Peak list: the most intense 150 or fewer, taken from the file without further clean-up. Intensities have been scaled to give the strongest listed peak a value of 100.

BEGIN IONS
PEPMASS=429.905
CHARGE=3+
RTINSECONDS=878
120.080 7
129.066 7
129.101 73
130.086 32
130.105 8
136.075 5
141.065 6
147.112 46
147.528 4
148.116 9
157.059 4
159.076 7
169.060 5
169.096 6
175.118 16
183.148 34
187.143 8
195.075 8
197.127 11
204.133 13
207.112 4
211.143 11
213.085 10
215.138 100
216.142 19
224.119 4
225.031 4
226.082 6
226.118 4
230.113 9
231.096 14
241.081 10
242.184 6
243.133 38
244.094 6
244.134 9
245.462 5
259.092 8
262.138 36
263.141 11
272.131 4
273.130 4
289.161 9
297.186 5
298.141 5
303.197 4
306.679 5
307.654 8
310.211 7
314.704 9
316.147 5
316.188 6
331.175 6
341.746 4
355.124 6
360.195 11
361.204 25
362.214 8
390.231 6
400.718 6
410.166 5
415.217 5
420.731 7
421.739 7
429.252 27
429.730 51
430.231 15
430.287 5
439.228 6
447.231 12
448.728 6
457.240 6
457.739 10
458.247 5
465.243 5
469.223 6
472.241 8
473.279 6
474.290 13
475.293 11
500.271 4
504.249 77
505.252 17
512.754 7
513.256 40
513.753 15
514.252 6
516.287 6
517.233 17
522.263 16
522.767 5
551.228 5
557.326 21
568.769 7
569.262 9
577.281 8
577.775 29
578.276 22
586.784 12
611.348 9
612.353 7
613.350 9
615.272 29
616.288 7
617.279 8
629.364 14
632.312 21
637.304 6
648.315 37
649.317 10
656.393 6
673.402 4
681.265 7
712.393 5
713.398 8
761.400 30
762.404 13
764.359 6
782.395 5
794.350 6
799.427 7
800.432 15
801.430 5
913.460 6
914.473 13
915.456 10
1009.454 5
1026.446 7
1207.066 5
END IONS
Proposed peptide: LKVSEVQGSANR (highly likely, 90%)
PTMs: none
Molecular formula: C53H94N18O19
Monoisotopic mass: 1286.6943 Da
Share of listed intensity explained: 15%
Bonds covered: 8 of 11
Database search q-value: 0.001
From protein: Intermediate filament protein ifb-1 (ifb-1, Q19289)
Order not fixed by the main ion series: L1-K2, V3-E5
Fragment ions: 175.118 -> y1 | 224.119 -> y4^2+ | 242.184 -> b2 | 272.131 -> y2-17 | 289.161 -> y2 | 307.654 -> y6-18^2+ | 360.195 -> y3 | 447.231 -> y4 | 500.271 -> b10^2+ | 504.249 -> y5 | 505.252 -> y5 isotope | 557.326 -> b5 | 615.272 -> y6-17 | 632.312 -> y6 | 656.393 -> b6

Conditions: The biological material was derived from Caenorhabditis elegans. The sample: material: embryos; treatment: heat stress (26 °C); extract: GFP-Trap immunoprecipitation. Digestion: trypsin. Fragmentation by HCD; spectra measured on Orbitrap Exploris 480.